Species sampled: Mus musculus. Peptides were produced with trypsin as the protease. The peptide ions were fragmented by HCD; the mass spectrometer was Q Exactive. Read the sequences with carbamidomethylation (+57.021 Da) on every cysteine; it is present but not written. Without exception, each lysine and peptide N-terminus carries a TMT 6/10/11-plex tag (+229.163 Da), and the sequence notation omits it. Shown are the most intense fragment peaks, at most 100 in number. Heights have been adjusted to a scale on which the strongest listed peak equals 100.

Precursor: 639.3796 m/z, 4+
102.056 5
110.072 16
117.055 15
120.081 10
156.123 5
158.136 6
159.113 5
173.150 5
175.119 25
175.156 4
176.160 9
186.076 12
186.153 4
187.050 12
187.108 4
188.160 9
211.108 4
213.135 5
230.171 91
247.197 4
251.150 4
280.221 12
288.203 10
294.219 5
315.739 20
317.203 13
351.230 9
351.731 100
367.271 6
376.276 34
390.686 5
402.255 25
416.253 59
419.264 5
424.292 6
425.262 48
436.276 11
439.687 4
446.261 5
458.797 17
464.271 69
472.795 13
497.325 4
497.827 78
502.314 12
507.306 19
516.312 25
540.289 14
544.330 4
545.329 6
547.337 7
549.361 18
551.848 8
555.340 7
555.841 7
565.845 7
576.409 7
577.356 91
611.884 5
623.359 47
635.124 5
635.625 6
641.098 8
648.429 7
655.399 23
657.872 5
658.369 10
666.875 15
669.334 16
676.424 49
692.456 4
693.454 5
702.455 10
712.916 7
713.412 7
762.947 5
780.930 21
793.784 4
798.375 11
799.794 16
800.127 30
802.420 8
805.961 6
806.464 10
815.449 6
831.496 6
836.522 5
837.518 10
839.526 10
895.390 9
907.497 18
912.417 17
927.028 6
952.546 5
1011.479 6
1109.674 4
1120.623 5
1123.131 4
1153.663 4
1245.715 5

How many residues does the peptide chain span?
The peptide is 14 residues long.

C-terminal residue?
Lysine, i.e. K.

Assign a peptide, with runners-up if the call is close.
KDEISVDSLDFNKK [99%]

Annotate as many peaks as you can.
102.056 = E immonium | 120.081 = F immonium | 230.171 = whole tag | 294.219 = b1²⁺ | 351.731 = b2²⁺ | 367.271 = y2²⁺ | 376.276 = y1 | 416.253 = b3²⁺ | 424.292 = y3²⁺ | 472.795 = b4²⁺ | 497.827 = y4²⁺ | 507.306 = b5-H2O²⁺ | 516.312 = b5²⁺ | 555.340 = y5²⁺ | 555.841 = y5²⁺ M+1 | 565.845 = b6²⁺ | 611.884 = y6²⁺ | 623.359 = b7²⁺ | 635.124 = parent-NH3⁴⁺ | 655.399 = y7²⁺ | 657.872 = b8-H2O²⁺ | 666.875 = b8²⁺ | 702.455 = b2 | 712.916 = y8²⁺ | 713.412 = y8²⁺ M+1 | 780.930 = b10²⁺ | 805.961 = y10²⁺ | 806.464 = y10²⁺ M+1 | 831.496 = b3 | 927.028 = y12²⁺ | 1109.674 = y5 | 1245.715 = b7